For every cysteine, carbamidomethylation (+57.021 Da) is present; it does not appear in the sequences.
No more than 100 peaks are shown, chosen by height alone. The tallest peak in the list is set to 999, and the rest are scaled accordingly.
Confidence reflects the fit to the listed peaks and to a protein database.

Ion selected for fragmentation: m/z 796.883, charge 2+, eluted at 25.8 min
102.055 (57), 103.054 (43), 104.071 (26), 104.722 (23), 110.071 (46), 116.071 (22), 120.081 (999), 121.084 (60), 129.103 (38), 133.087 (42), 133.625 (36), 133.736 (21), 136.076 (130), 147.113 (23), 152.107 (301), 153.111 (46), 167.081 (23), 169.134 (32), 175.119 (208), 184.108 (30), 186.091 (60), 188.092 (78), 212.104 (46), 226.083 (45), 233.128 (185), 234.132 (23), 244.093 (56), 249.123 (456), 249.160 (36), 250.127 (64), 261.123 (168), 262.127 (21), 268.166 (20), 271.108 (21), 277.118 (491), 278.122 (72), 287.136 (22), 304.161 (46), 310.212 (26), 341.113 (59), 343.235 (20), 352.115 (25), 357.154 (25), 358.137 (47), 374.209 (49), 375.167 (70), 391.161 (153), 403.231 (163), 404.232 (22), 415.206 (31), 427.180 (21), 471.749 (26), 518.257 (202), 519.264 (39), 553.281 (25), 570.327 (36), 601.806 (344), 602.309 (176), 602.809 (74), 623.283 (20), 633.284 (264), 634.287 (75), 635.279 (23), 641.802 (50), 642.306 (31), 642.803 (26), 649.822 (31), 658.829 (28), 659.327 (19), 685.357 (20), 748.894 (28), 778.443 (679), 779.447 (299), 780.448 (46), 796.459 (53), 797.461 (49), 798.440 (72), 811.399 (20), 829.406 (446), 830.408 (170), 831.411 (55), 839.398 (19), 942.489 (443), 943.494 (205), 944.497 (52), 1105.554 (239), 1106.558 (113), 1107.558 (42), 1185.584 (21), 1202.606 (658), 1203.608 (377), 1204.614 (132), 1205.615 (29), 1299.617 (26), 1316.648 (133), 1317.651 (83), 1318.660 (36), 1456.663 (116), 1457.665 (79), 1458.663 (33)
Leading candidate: FENPYLK(+68.03)DDVER
Conf.: high, 99%
Not ruled out: none
Modifications: crotonylation on K7
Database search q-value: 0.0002
Organism: Escherichia coli
Order not fixed by the main ion series: F1-E2
Peak assignments: 120.081 = F immonium; 1202.606 = y9+; 277.118 = b2+; 249.123 = a2+; 829.406 = y6+; 942.489 = y7+; 1203.608 = y9+ M+1; 601.806 = y9++; 633.284 = y5+; 1105.554 = y8+; 175.119 = y1+; 943.494 = y7+ M+1; 518.257 = y4+; 233.128 = int(PY-CO); 602.309 = y9++ M+1; 830.408 = y6+ M+1; 261.123 = int(PY); 403.231 = y3+; 391.161 = b3+; 1316.648 = y10+; 1204.614 = y9+ M+2; 136.076 = Y immonium; 1106.558 = y8+ M+1; 1317.651 = y10+ M+1; 634.287 = y5+ M+1; 602.809 = y9++ M+2; 278.122 = b2+ M+1; 375.167 = int(NPY); 250.127 = a2+ M+1; 121.084 = F immonium M+1; 102.055 = E immonium; 244.093 = int(EN); 831.411 = y6+ M+2; 944.497 = y7+ M+2; 374.209 = int(PYL); 212.104 = int(NP); 304.161 = y2+; 226.083 = int(EN-H2O); 1107.558 = y8+ M+2; 519.264 = y4+ M+1; 1318.660 = y10+ M+2; 570.327 = int(PYLK(+68.03)); 649.822 = y10-H2O++; 415.206 = y6++; 184.108 = int(NP-CO); 1205.615 = y9+ M+3; 658.829 = y10++; 310.212 = int(LK(+68.03)); 471.749 = y7++; 1299.617 = y10-NH3+; 553.281 = y8++; 234.132 = int(PY-CO) M+1; 287.136 = y2-NH3+; 404.232 = y3+ M+1; 262.127 = int(PY) M+1; 1185.584 = y9-NH3+; 427.180 = int(K(+68.03)DD); 685.357 = int(PYLK(+68.03)D); 811.399 = y6-H2O+; 659.327 = y10++ M+1

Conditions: The sample derives from Escherichia coli. Sample conditions: material: whole-cell protein; genotype: wild type; extract: crotonyl-lysine peptide enrichment. The peptides come from proteins digested with trypsin. Fragmentation by HCD; spectra measured on Q Exactive.